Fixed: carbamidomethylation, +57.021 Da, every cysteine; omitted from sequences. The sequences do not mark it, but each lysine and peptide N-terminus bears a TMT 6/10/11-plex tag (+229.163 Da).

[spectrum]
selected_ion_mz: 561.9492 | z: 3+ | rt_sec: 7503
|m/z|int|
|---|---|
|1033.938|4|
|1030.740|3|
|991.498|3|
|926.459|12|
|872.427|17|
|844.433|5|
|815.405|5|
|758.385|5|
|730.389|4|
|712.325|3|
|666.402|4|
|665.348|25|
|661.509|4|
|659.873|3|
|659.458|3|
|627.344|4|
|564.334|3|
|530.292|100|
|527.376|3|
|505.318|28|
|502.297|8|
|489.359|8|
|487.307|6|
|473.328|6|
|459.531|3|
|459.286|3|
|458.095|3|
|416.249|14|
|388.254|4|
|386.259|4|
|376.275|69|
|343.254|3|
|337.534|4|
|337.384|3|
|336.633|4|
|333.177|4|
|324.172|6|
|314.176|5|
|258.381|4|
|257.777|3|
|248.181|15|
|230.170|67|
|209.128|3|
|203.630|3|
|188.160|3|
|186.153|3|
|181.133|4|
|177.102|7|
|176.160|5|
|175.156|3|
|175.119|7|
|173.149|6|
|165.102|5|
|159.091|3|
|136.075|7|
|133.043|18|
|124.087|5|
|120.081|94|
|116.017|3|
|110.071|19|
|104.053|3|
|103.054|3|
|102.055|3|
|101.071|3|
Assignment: WNPMGGFCEK
Match confidence: very high
Elemental formula: C70[13C]8H116N16[15N]2O19S2 | Theoretical neutral mass: 1682.8315 Da | Cleavages seen: 9 of 9 | Protein: Tectonin beta-propeller repeat-containing protein 1 (Tecpr1, Q80VP0) | Residues: 77-86 | Observed mass: 1682.826 Da
Interpreted peaks:
376.275 y1
505.318 y2
665.348 y3
333.177 y3^2+
926.459 y6
416.249 b1
530.292 b2
627.344 b3
758.385 b4
815.405 b5
872.427 b6
487.307 y2-H2O
324.172 y3-H2O^2+
388.254 a1
502.297 a2
730.389 a4
844.433 a6
102.055 immonium E
104.053 immonium M
120.081 immonium F
133.043 immonium C(cam)
159.091 immonium W
230.170 tag ion

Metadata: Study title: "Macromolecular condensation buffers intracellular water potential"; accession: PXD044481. The biological source of the sample is Mus musculus. Recorded for this sample: material: primary lung fibroblasts; tmt channels: control, hypoosmotic, hyperosmotic, low temperature, high temperature (duplicates) mixed in one run. Protein cleavage by trypsin. The peptide ions were fragmented by HCD; the mass spectrometer was Q Exactive.